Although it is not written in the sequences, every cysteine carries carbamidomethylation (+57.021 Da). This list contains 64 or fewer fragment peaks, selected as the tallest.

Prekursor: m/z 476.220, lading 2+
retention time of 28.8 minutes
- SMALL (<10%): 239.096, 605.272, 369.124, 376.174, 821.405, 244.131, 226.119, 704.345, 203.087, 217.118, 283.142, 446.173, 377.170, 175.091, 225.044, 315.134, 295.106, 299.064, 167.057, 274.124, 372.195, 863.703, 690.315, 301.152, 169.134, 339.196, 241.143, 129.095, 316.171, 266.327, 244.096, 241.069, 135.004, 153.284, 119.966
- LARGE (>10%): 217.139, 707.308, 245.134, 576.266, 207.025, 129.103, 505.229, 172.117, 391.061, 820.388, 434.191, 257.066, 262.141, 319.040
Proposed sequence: MLMAAGDKD
Match confidence: 99%
Formula: C38H66N10O14S2; Theoretical neutral mass: 950.4201 Da; Intensity explained: 61%; Bond coverage: 7 of 8; Protein: Parvalbumin alpha (PVALB, P20472); Protein positions: 85-93; Measured neutral mass: 950.425 Da
Matched peaks:
175.091,MA-CO internal
203.087,MA internal
217.139,a(2)
244.096,AGD internal
244.131,y(2)-H2O
245.134,b(2)
262.141,y(2)
274.124,MAA internal
301.152,GDK internal
315.134,AAGD internal
316.171,LMA internal
376.174,b(3)
377.170,y(3)
434.191,y(4)
505.229,y(5)
576.266,y(6)
707.308,y(7)
820.388,y(8)

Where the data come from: Sample source (organism): Homo sapiens. Fragmentation type: HCD.